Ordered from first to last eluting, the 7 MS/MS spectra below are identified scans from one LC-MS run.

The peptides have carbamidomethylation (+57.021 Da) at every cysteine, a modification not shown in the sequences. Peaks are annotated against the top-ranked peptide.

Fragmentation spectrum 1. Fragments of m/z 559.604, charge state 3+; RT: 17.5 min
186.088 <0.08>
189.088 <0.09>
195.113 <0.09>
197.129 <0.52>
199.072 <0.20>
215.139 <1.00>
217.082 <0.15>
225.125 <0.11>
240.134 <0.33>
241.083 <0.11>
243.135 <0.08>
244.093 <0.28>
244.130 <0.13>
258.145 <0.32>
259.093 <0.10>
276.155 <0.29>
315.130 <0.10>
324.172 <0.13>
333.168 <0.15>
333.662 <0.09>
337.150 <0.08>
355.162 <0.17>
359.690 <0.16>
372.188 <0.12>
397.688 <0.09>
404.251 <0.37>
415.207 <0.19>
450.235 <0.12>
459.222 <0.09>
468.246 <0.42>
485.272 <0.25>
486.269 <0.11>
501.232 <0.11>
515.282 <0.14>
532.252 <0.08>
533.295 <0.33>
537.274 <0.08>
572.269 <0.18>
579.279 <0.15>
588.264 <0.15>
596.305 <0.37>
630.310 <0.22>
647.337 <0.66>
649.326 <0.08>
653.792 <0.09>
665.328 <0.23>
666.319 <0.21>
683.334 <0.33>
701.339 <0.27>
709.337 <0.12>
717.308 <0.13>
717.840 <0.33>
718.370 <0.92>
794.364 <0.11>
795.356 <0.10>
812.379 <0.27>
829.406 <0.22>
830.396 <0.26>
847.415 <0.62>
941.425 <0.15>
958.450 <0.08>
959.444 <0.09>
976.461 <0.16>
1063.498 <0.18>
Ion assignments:
y2 276.155
y3 404.251
y4 533.295
y5 647.337
y5++ 324.172
y6 718.370
y6++ 359.690
y7 847.415
y8 976.461
y9 1063.498
y9++ 532.252
y11++ 653.792
y12++ 717.840
b2 243.135
b6 701.339
b7 830.396
b8 959.444
y2-H2O 258.145
y4-H2O 515.282
y5-NH3 630.310
y7-H2O 829.406
y7-H2O++ 415.207
y8-H2O 958.450
y12-NH3++ 709.337
b2-H2O 225.125
b4-H2O 468.246
b5-H2O 596.305
b6-H2O 683.334
b7-H2O 812.379
b8-H2O 941.425
a2 215.139
int. AN 186.088
int. SE-CO 189.088
int. SE-H2O 199.072
int. SE 217.082
int. EE-H2O 241.083
int. DQ 244.093
int. KD 244.130
int. EE 259.093
int. EAN 315.130
int. KDQ 372.188
int. KDQS 459.222
int. IKDQ 485.272
int. NEKE 501.232
Peptide matches:
1. EIKDQSEEANEKEK - 99%
Modified residues: none | Chemical formula: C68H113N19O30 | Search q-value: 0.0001 | Residues whose order the peaks leave open: E1-I2, D4-Q5, E13-K14

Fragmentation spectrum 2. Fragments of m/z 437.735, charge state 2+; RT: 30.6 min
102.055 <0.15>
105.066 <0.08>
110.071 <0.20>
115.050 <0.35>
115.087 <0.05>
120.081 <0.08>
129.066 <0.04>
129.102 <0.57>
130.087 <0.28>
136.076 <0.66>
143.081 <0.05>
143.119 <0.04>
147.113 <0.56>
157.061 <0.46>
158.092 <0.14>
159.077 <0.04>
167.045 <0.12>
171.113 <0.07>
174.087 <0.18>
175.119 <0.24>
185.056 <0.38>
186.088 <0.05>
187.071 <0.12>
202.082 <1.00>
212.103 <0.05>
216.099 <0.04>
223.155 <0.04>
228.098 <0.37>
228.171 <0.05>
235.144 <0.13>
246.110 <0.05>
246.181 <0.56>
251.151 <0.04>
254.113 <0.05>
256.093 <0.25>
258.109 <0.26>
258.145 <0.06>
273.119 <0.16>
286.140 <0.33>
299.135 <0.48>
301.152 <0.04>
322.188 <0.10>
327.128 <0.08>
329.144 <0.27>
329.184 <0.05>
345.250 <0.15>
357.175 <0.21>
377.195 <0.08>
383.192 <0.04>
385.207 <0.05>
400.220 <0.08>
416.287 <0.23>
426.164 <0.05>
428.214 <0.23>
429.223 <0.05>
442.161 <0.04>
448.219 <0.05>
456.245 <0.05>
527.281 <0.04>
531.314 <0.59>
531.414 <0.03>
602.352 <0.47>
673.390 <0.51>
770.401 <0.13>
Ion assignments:
y1 147.113
y2 246.181
y3 345.250
y4 416.287
y5 531.314
y6 602.352
y7 673.390
b2 202.082
b3 273.119
y1-H2O 129.102
y1-NH3 130.087
y2-H2O 228.171
y8-NH3 770.401
b2-NH3 185.056
b3-NH3 256.093
b4-NH3 327.128
b5-NH3 442.161
a2 174.087
prec-NH3++ 429.223
int. AA-CO 115.087
int. AA 143.081
int. AV-CO 143.119
int. NA-CO 158.092
int. AD-CO 159.077
int. AV 171.113
int. NA 186.088
int. AD 187.071
int. AAD 258.109
int. DAV 286.140
int. AADA 329.144
int. ADAV 357.175
int. DAVV 385.207
Peptide matches:
1. SNAADAVVK - 99%
Modified residues: none | Chemical formula: C36H63N11O14 | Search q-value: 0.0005 | Residues whose order the peaks leave open: S1-N2

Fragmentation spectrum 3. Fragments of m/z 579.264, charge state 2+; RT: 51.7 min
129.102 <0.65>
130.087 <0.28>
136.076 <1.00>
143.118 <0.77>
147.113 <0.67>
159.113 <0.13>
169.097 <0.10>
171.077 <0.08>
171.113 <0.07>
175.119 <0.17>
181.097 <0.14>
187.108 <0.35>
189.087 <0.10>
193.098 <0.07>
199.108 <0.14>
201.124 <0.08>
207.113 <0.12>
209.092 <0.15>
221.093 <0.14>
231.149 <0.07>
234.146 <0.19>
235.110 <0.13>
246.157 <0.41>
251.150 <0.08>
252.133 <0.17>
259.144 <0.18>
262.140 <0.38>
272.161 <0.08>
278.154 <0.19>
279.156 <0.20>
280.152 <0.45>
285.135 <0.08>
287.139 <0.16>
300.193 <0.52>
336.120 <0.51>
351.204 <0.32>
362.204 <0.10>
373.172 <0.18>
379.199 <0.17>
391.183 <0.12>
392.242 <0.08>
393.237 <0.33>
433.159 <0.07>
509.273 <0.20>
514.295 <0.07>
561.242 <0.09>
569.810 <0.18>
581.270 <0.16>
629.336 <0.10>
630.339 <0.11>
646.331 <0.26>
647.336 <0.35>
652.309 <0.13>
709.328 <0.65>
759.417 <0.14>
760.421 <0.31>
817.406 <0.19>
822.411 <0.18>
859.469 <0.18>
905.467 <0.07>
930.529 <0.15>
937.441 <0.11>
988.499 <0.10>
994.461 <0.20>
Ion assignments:
y1 175.119
y2 246.157
y5 581.270
y6 652.309
y7 709.328
y8 822.411
y9 937.441
y10 994.461
b2 221.093
b3 336.120
a2 193.098
immonium Y 136.076
Peptide matches:
1. YGDLGAYGDAR - 99%
Modified residues: none | Chemical formula: C50H72N14O18 | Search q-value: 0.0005 | Residues whose order the peaks leave open: Y7-D9
Likely interfering peptide: EPAVIHFQSK, charge 2, m/z 578.31; its peaks: y1 147.113, y2 234.146, y3 362.204, y4 509.273, y5 646.331, y6 759.417

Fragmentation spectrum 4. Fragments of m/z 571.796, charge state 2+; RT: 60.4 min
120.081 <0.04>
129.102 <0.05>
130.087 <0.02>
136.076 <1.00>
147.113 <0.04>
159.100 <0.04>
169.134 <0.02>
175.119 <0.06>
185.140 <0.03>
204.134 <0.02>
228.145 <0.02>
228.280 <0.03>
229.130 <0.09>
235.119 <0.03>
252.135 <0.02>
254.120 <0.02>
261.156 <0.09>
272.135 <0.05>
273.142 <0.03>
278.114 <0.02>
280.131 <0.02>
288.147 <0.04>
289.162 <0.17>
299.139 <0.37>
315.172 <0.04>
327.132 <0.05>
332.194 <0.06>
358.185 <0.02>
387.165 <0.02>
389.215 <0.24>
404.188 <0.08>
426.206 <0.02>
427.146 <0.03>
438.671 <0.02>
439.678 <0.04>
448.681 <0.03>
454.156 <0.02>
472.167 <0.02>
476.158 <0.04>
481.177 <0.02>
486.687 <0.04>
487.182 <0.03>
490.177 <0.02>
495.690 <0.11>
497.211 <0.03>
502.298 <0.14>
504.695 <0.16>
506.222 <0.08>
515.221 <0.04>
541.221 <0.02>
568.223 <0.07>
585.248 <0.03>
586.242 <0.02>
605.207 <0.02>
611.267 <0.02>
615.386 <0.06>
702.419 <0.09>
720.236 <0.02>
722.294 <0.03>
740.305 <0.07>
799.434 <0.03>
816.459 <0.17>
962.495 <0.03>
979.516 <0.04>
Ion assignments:
y1 147.113
y2 204.134
y3 261.156
y4 332.194
y5 389.215
y6 502.298
y7 615.386
y8 702.419
y9 816.459
y10 979.516
b2 327.132
y1-H2O 129.102
y1-NH3 130.087
y4-NH3 315.172
y9-NH3 799.434
y10-NH3 962.495
a2 299.139
int. YN 278.114
immonium Y 136.076
Peptide matches:
1. YYNSLIGAGGK - 99%
Modified residues: none | Chemical formula: C52H79N13O16 | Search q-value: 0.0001 | Residues whose order the peaks leave open: none

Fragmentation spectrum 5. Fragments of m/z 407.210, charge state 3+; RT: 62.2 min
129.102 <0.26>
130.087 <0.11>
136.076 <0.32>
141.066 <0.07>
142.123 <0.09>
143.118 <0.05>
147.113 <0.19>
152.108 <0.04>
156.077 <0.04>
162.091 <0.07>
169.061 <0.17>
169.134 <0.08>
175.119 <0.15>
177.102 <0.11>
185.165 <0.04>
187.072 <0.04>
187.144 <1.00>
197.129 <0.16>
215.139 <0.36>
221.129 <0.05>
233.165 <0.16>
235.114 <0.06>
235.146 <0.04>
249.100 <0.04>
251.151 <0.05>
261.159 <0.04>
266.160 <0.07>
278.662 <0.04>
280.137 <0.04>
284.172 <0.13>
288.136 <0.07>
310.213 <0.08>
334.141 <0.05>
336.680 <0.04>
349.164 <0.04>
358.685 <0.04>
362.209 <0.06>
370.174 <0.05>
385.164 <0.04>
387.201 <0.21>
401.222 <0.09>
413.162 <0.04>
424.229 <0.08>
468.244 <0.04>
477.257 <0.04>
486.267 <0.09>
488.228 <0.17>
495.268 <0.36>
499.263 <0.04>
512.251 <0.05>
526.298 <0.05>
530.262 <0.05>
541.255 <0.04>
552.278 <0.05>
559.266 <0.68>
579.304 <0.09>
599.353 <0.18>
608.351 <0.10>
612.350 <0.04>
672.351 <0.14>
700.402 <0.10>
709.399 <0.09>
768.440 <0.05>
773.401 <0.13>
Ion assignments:
y1 147.113
y2 284.172
y4 488.228
y5 559.266
y5++ 280.137
y6 672.351
y6++ 336.680
y7 773.401
y7++ 387.201
b2 187.072
b3 334.141
y1-H2O 129.102
y1-NH3 130.087
y2-H2O 266.160
y4-CH4SO 424.229
y5-CH4SO 495.268
y6-CH4SO 608.351
y7-CH4SO 709.399
b2-H2O 169.061
b5-H2O 530.262
int. FIT 362.209
int. AGM[+15.9949]H 413.162
Peptide matches:
1. EGFITIAGM[+15.9949]HK - 99%
Modified residues: oxidation on M9 | Chemical formula: C54H86N14O16S | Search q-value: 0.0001 | Residues whose order the peaks leave open: E1-G2, G8-M9

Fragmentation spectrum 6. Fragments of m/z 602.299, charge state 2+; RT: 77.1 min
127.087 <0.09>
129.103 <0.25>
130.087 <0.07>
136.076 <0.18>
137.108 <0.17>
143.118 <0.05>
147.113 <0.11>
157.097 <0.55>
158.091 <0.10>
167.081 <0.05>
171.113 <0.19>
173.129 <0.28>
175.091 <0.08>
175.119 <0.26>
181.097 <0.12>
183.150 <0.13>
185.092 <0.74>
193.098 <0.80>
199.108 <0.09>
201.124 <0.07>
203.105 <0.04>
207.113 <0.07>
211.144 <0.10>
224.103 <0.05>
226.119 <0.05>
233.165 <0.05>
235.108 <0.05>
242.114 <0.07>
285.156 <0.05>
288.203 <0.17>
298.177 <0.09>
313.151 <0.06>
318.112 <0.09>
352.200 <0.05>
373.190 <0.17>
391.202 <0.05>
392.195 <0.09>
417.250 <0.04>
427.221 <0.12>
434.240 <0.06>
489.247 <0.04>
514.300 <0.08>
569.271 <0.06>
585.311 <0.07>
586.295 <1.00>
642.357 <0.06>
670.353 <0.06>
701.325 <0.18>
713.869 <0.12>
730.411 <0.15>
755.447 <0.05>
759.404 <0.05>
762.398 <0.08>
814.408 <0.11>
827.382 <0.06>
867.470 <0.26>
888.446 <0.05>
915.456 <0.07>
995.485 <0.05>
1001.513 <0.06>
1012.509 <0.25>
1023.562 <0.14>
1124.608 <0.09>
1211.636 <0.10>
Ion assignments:
y1 175.119
y2 288.203
y3 417.250
y4 514.300
y5 642.357
y6 755.447
y8 1001.513
b3 318.112
y1-NH3 158.091
a2 175.091
Peptide matches:
1. AMDMIQPELR - 90%
Modified residues: none | Chemical formula: C50H86N14O16S2 | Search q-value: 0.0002 | Residues whose order the peaks leave open: A1-M2

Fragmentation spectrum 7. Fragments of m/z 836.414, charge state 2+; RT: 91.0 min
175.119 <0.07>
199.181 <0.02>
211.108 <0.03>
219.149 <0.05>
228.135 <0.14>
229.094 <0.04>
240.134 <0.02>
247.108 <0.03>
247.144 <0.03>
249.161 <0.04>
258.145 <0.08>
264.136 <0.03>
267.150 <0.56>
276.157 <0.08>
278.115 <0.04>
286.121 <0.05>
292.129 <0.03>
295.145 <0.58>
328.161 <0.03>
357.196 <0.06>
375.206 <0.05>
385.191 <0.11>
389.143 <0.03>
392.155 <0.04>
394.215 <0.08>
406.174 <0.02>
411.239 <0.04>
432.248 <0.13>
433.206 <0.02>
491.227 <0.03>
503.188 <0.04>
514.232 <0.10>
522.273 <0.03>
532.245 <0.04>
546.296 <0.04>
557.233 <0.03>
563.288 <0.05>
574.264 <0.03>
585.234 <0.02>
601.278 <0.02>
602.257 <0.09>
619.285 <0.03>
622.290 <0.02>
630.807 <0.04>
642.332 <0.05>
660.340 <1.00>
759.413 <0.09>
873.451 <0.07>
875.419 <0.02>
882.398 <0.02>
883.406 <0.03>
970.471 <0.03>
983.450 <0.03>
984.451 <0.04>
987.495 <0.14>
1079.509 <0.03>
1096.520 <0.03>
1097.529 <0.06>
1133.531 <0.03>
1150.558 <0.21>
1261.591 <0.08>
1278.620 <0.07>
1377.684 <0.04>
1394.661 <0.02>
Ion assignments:
y2 276.157
y4 432.248
y5 563.288
y6 660.340
y7 759.413
y8 873.451
y9 987.495
y10 1150.558
y11 1278.620
y12 1377.684
b2 295.145
b3 394.215
b4 522.273
y2-H2O 258.145
y6-H2O 642.332
y9-NH3 970.471
y10-NH3 1133.531
y11-NH3 1261.591
y11-H2O++ 630.807
a2 267.150
int. FV-CO 219.149
int. VQ 228.135
int. NN 229.094
int. FV 247.144
int. QY-CO 264.136
int. YN 278.115
int. PMG 286.121
int. QY 292.129
int. NNV 328.161
int. FVQ 375.206
int. VPMG 385.191
int. YNN 392.155
int. QYN 406.174
int. YNNV 491.227
int. PMGVE 514.232
Peptide matches:
1. FFVQYNNVPMGVEK - 99%
Modified residues: none | Chemical formula: C78H114N18O21S | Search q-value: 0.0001 | Residues whose order the peaks leave open: G11-V12, E13-K14

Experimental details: Species of origin: Bombyx mori. Protease: trypsin. Instrument = Orbitrap Exploris 480; fragmentation = HCD.